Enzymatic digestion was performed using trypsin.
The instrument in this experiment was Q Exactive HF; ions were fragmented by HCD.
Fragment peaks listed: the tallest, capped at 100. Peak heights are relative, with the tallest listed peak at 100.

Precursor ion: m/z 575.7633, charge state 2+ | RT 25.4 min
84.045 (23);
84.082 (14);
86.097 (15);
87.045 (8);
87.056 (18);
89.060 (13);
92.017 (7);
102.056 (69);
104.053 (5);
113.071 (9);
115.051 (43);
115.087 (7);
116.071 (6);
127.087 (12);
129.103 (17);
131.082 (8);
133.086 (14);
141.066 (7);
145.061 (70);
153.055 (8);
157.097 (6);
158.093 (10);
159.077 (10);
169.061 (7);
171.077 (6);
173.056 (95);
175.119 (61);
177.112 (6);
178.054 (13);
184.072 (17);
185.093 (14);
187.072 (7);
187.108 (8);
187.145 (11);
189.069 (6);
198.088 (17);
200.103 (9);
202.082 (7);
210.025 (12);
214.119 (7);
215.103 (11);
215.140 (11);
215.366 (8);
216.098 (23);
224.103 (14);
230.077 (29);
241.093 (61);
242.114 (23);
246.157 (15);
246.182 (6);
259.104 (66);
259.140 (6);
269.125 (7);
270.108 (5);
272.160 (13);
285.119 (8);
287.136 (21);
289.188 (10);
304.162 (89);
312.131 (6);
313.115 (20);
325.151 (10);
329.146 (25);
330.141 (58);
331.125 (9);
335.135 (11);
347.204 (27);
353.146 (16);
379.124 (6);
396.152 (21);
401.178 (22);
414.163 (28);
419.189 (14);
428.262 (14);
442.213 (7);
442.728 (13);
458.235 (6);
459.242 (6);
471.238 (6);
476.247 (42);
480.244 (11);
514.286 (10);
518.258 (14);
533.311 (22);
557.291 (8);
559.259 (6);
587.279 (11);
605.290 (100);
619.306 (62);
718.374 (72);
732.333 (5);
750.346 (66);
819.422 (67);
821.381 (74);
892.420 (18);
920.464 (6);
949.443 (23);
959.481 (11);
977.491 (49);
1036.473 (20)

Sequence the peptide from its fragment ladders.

The precursor appears at m/z 575.7633 with charge 2+; its neutral mass is 1149.512 Da.

y series read C-terminus first; origin at water plus a proton (19.018):
y1 175.119: +156.101 = R
y2 304.162: +129.043 = E
y3 419.189: +115.027 = D
y4 518.258: +99.069 = V
y5 619.306: +101.048 = T
y6 750.346: +131.040 = M
y7 821.381: +71.035 = A
y8 892.420: +71.039 = A
y9 949.443: +57.023 = G
y10 1036.473: +87.030 = S
Last y ion to whole peptide (MH+): 114.05 = tentatively N, or G + G

The b series goes from the N-terminus, and its starting value is a proton (1.007):
b(n) 115.051: +114.044 = tentatively N, or G + G
b(n) 202.082: +87.031 = S
b(n) 259.104: +57.022 = G
b(n) 330.141: +71.037 = A
b(n) 401.178: +71.037 = A
b(n) 732.333: +331.155 = a gap of unknown composition
From: last b ion; to: whole peptide (MH+ - H2O); difference: 400.18 = a gap of unknown composition

Putting the steps together: <gap 114.044>SGAAMTVDER. This is not a full sequence.

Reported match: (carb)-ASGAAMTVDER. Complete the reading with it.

The gap of 114.044 is (carb)-A, calculated 114.043.
Peptide mass: 1149.508 Da (calculated).

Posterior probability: 90%
Marked peaks: y1 = 175.119; y2 = 304.162; y3 = 419.189; y4 = 518.258; y5 = 619.306; y6 = 750.346; y7 = 821.381; y8 = 892.420; y9 = 949.443; y10 = 1036.473; b1 = 115.051; b2 = 202.082; b3 = 259.104; b4 = 330.141; b5 = 401.178; b8 = 732.333; y1-NH3 = 158.093; y2-NH3 = 287.136; b2-H2O = 184.072; b3-H2O = 241.093; b4-H2O = 312.131; a1 = 87.056; internal SGA-H2O = 198.088; internal GAA = 200.103; internal SGA = 216.098; E-H2O immonium = 84.045; E immonium = 102.056; M immonium = 104.053